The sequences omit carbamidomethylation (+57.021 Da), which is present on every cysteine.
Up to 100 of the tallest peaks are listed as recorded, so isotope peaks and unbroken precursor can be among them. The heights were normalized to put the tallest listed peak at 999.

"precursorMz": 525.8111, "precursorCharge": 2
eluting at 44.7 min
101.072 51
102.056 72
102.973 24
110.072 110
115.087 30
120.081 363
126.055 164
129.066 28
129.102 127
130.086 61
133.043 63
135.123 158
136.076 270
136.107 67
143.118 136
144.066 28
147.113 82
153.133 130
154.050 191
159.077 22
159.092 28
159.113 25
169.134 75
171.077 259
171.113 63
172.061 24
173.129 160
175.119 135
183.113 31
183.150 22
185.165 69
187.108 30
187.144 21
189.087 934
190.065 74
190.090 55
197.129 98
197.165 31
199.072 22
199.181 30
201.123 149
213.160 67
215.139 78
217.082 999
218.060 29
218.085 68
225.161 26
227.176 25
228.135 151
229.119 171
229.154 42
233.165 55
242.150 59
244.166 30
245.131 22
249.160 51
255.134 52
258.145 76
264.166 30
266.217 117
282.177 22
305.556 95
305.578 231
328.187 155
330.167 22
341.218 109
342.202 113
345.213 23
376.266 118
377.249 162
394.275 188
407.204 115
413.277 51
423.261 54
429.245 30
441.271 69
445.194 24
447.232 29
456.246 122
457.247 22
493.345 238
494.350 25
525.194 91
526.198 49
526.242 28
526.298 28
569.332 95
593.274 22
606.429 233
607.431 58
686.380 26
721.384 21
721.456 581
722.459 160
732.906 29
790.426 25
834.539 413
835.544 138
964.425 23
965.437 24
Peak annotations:
153.133 → y1 +K(+6)
266.217 → y2 +I
394.275 → y3 +Q
493.345 → y4 +V
606.429 → y5 +L
721.456 → y6 +D
834.539 → y7 +I
217.082 → b2 +SE
330.167 → b3 +I
445.194 → b4 +D
135.123 → y1-H2O
136.107 → y1-NH3
376.266 → y3-H2O
377.249 → y3-NH3
199.072 → b2-H2O
189.087 → a2
185.165 → int. LV-CO
201.123 → int. ID-CO
213.160 → int. LV
228.135 → int. VQ
229.119 → int. ID
242.150 → int. QI
328.187 → int. DLV
341.218 → int. LVQ
342.202 → int. IDL
441.271 → int. IDLV
456.246 → int. DLVQ
101.072 → Q immonium
102.056 → E immonium
190.090 → a2 13C
218.085 → b2 13C
457.247 → int. DLVQ 13C
494.350 → y4 13C
607.431 → y5 13C
722.459 → y6 13C
835.544 → y7 13C
First choice: SEIDLVQIK(+6), 0.99
Modifications: a heavy SILAC label on K9
Elemental formula: C40[13C]6H81N11O16
Error: +1.2 ppm
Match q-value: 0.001
Protein's organism: Mus musculus
Precursor neutral mass: 1049.608 Da

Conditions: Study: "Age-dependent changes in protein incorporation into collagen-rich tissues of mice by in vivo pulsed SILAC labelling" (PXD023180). The material is from Mus musculus. Experimental condition: treatment: pulsed SILAC heavy lysine diet. Cleaved with trypsin. Ions fragmented via HCD.